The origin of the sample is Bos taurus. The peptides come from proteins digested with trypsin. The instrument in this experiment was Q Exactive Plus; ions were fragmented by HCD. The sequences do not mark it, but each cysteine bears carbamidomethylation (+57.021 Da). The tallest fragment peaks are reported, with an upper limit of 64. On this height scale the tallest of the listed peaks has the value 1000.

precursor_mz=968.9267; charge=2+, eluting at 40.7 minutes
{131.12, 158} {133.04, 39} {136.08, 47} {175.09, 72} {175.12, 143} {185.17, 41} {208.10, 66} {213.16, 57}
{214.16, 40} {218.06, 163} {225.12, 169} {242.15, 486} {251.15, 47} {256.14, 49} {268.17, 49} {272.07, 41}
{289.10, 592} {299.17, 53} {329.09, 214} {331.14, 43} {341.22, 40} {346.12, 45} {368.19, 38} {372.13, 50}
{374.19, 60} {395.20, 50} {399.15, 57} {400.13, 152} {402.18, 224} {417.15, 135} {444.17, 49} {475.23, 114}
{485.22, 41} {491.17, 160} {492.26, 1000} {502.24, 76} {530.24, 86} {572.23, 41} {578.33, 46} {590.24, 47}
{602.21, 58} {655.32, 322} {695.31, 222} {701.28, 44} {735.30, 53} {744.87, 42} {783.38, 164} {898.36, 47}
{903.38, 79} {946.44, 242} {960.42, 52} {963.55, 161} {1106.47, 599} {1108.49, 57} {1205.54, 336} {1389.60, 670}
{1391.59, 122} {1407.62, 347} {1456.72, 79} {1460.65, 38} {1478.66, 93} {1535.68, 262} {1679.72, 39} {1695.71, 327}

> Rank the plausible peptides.
IQCGAW[Oxidation]VCYQYPGYR, 0.90

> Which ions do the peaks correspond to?
imm C(cam) (133.04) | imm Y (136.08) | y1 (175.12) | a2 (214.16) | int. CG (218.06) | b2-NH3 (225.12) | b2 (242.15) | int. QC (289.10) | int. GAW[Oxidation] (331.14) | int. QCG (346.12) | a3 (374.19) | y3 (395.20) | b3 (402.18) | int. QCGA (417.15) | y4-NH3 (475.23) | int. CGAW[Oxidation] (491.17) | y4 (492.26) | a5 (502.24) | b5 (530.24) | y5 (655.32) | y6 (783.38) | y7 (946.44) | prec-NH3 2+ (960.42) | y8 (1106.47) | y9 (1205.54) | y10 (1407.62) | y11 (1478.66) | y12 (1535.68) | y13 (1695.71)

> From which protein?
Beta-crystallin A3 (CRYBA1, P11843), residues 163 to 177.

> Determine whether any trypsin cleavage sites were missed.
There are none.